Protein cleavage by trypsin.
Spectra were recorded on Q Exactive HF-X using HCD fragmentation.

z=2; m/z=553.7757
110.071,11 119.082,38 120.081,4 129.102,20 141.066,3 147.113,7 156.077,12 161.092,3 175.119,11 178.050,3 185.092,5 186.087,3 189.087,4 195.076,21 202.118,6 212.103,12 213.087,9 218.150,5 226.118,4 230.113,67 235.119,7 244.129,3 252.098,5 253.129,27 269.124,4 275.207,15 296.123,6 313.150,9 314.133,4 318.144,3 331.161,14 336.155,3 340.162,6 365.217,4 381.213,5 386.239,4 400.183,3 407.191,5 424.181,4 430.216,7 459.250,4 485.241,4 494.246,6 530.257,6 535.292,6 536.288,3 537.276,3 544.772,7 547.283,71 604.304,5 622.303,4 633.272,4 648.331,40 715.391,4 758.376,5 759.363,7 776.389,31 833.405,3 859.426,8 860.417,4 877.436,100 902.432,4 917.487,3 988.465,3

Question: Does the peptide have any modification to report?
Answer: Negative.

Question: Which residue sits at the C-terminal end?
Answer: Arginine [R].

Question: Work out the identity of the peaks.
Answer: 175.119 (y1 +R), 547.283 (y5), 648.331 (y6 +T), 776.389 (y7 +Q), 877.436 (y8 +T), 230.113 (b2 +TQ), 331.161 (b3 +T), 530.257 (y5-NH3), 758.376 (y7-H2O), 759.363 (y7-NH3), 859.426 (y8-H2O), 860.417 (y8-NH3), 430.216 (y8-H2O 2+), 988.465 (y9-NH3), 494.246 (y9-H2O 2+), 212.103 (b2-H2O), 213.087 (b2-NH3), 313.150 (b3-H2O), 314.133 (b3-NH3), 202.118 (a2), 544.772 (p-H2O 2+), 161.092 (internal ST-CO), 185.092 (internal PS), 189.087 (internal ST)

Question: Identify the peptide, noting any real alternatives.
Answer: TQTQTPSSTR
Probability correct: 99%
Also possible: none close

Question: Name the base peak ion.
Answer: Identity of m/z 877.436: y8 - the last 8 residues (TQTPSSTR), charge 1+.